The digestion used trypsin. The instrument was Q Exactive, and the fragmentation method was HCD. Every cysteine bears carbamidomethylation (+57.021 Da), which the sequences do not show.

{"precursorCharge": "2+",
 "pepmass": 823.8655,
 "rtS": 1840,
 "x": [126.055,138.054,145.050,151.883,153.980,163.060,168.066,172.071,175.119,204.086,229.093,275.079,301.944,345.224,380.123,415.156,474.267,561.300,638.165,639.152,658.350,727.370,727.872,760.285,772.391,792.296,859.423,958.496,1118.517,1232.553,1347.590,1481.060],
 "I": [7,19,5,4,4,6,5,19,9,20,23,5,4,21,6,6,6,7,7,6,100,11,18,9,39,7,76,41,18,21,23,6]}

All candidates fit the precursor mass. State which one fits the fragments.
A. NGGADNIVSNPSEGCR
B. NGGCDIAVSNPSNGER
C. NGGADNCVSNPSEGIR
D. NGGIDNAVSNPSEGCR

(C)
Count of matched b and y ions: 7 for A, 3 for B, 14 for C and 3 for D.

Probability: 99%
Annotated peaks: 172.07 -> b2, 175.12 -> y1, 229.09 -> b3, 275.08 -> internal-NC, 345.22 -> y3, 415.16 -> b5, 474.27 -> y4, 561.30 -> y5, 658.35 -> y6, 772.39 -> y7, 859.42 -> y8, 958.50 -> y9, 1118.52 -> y10, 1232.55 -> y11, 1347.59 -> y12